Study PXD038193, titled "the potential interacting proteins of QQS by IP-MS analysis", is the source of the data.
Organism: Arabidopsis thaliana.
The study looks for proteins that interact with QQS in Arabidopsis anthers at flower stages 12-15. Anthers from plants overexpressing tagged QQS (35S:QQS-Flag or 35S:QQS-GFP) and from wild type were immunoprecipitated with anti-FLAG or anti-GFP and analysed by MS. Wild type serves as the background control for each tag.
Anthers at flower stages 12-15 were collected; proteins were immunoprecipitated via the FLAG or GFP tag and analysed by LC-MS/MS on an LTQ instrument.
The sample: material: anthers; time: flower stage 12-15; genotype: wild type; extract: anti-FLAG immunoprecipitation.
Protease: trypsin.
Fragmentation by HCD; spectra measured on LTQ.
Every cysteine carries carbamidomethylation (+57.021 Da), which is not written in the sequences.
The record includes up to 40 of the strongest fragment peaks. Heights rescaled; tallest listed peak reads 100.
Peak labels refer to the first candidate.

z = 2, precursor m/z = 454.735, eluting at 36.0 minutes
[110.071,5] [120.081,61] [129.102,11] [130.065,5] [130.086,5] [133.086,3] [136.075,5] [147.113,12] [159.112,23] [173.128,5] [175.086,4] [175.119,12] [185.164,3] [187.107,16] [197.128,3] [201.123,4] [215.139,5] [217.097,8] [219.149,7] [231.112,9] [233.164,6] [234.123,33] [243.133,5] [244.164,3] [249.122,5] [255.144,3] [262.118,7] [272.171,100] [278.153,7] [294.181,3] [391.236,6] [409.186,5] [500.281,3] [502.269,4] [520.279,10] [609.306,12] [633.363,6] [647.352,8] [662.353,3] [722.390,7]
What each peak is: 175.119 = y1 +R, 272.171 = y2 +P, 500.281 = y4 +LD, 647.352 = y5 +F, 262.118 = b2 +NF, 409.186 = b3 +F, 255.144 = y2-NH3, 234.123 = a2, 120.081 = immonium F
First choice: NFFLDPR
Probability correct: 90%
Mods: none
Elemental formula: C43H61N11O11
Matched intensity: 53%
Observed mass: 907.455 Da
Residues the ladder does not order: N1-F2, L4-D5